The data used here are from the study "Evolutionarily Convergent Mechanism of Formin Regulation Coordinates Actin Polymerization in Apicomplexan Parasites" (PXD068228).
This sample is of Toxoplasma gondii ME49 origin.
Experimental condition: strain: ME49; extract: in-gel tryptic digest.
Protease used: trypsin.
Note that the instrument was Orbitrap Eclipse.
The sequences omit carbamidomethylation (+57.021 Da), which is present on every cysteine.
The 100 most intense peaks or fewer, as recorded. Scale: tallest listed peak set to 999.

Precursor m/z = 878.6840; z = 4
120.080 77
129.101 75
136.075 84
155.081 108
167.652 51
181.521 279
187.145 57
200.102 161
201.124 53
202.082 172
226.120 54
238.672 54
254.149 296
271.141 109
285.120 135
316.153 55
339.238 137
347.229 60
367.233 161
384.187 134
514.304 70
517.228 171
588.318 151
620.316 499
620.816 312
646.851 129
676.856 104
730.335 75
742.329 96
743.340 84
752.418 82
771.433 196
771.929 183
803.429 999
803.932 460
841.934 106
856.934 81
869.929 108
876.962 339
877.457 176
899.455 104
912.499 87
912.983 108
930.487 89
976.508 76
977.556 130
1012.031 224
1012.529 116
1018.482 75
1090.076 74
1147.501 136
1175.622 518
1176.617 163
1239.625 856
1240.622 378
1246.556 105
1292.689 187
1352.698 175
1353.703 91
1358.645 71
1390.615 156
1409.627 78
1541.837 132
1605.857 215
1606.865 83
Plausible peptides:
  NSTVDPGASSSSGVSGVAQAFPGVLPGSVM[Oxidation]HQALQR	90%
Formula: C148H239N45O52S | Calculated monoisotopic mass: 3510.7161 Da | Intensity explained: 78% | Cleavages seen: 15 of 35 | Organism: Toxoplasma gondii | Observed mass: 3510.707 Da
Matched peaks: 803.429 = y15^2, 1239.625 = y11, 1175.622 = y11-64, 620.316 = y11^2, 803.932 = y15^2 13C, 1240.622 = y11 13C, 876.962 = y16^2, 620.816 = y11^2 13C, 254.149 = internal-PGV, 1012.031 = y19^2, 1605.857 = y15, 771.433 = y15-64^2, 771.929 = y15-64^2 13C, 877.457 = y16^2 13C, 1352.698 = y12, 202.082 = b2, 517.228 = b5, 1176.617 = y11-64 13C, 200.102 = internal-AQ, 367.233 = internal-PGVL, 1390.615 = b16, 588.318 = y11-64^2, 1147.501 = b13, 285.120 = b3-18, 384.187 = b4-18, 1012.529 = y19^2 13C, 271.141 = internal-AQA, 155.081 = internal-PG, 1246.556 = b14, 899.455 = y7, 676.856 = y12^2, 742.329 = b8, 1353.703 = y12 13C, 1606.865 = y15 13C, 752.418 = y6, 120.080 = F immonium, 976.508 = y18^2, 1090.076 = y21^2, 226.120 = internal-PGA, 201.124 = internal-TV